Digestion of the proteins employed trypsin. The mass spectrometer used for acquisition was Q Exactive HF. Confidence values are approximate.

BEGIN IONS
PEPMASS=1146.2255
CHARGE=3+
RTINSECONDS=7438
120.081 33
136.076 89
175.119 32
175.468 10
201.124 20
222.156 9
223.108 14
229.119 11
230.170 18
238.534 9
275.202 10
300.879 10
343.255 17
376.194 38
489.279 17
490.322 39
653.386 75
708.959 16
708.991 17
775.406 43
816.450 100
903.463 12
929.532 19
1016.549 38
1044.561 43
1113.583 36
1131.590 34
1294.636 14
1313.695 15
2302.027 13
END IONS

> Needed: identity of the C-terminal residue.
The residue is arginine (R).

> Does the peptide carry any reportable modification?
Yes. To be listed: a TMT 6/10/11-plex tag on the N-terminus.

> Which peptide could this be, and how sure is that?
[TMT6plex]-IFYYIDSLSYTVDAFDYDLQTGQISNR (90%)

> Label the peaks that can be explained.
816.450 [b4], 136.076 [imm(Y)], 653.386 [b3], 1044.561 [b6], 775.406 [y7], 490.322 [b2], 376.194 [y3], 1016.549 [y9], 1113.583 [b7-H2O], 1131.590 [b7], 120.081 [imm(F)], 175.119 [y1], 201.124 [int SL], 929.532 [b5], 230.170 [intact tag], 343.255 [b1], 489.279 [y4], 1313.695 [b9-H2O], 1294.636 [y11], 903.463 [y8], 229.119 [int ID]

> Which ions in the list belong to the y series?
y1, y3, y4, y7, y8, y9 and y11.

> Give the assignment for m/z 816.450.
Peak m/z 816.450 -> b4: the first 4 residues (IFYY), charge 1+.

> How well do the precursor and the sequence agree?
The m/z should be 1146.2311 in theory, so the error is -4.9 ppm.